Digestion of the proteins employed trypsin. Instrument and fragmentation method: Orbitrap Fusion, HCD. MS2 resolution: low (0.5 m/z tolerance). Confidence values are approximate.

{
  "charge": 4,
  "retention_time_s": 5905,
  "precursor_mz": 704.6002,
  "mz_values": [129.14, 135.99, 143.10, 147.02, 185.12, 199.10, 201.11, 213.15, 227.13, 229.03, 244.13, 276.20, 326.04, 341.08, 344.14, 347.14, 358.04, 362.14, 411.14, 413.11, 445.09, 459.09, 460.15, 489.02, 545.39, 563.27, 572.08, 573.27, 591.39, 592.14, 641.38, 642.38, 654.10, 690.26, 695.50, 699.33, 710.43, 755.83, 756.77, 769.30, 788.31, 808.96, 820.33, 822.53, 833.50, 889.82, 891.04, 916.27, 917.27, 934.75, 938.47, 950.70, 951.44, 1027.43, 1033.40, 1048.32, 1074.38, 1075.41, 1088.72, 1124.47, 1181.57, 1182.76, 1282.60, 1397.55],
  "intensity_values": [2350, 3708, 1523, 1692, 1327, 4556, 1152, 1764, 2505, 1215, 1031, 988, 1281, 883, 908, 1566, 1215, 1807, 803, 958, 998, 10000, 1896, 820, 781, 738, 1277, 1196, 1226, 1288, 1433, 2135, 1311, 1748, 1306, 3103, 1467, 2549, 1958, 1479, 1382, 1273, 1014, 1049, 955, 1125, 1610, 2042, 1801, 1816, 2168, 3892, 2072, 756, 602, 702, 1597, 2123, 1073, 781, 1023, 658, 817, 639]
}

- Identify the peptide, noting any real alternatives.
  1. LLETESFQNNEIDTGWLDHLIAEK (prob. 99%)

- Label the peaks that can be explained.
  129.14 y(1)-H2O, 147.02 y(1), 199.10 a(2), 227.13 b(2), 276.20 y(2), 347.14 y(3), 563.27 y(9)²⁺, 573.27 y(5), 591.39 y(10)²⁺, 690.26 y(12)-H2O²⁺, 699.33 y(12)²⁺, 710.43 y(6), 755.83 y(13)²⁺, 808.96 b(14)-H2O²⁺, 820.33 b(7) or y(14)²⁺, 934.75 y(16)²⁺, 938.47 y(8), 1124.47 y(9), 1181.57 y(10), 1182.76 y(10) M+1, 1282.60 y(11), 1397.55 y(12)

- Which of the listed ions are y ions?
  y1, y2, y3, y5, y6, y8, y9, y10, y11, y12, y13 and y16.

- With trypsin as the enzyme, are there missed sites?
  No site was missed.